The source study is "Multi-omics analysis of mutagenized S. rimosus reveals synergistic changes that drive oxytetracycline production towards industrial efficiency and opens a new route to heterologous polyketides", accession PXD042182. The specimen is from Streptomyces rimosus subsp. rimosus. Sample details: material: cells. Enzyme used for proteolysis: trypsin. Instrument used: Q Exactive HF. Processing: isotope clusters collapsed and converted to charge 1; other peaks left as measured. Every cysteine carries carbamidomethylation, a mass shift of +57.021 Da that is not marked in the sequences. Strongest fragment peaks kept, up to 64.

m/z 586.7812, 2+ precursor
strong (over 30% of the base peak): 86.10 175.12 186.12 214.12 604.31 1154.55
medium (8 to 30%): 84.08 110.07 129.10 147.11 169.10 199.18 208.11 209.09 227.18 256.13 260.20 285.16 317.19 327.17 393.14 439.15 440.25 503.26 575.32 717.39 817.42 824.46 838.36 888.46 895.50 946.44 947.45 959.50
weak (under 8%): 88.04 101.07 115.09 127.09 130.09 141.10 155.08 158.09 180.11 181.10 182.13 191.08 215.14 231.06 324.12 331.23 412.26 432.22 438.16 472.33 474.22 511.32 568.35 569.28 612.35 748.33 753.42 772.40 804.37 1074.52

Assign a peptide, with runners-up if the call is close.
- QPDDLTADAAR: secure, 99%

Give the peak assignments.
y1: 175.12
y3: 317.19
y4: 432.22
y5: 503.26
y6: 604.31
y7: 717.39
y9: 947.45
y1-NH3: 158.09
b2-H2O: 208.11
b2-NH3: 209.09
b3-NH3: 324.12
b4-H2O: 438.16
b4-NH3: 439.15
b8-H2O: 838.36
a1: 101.07
imm L/I: 86.10
imm D: 88.04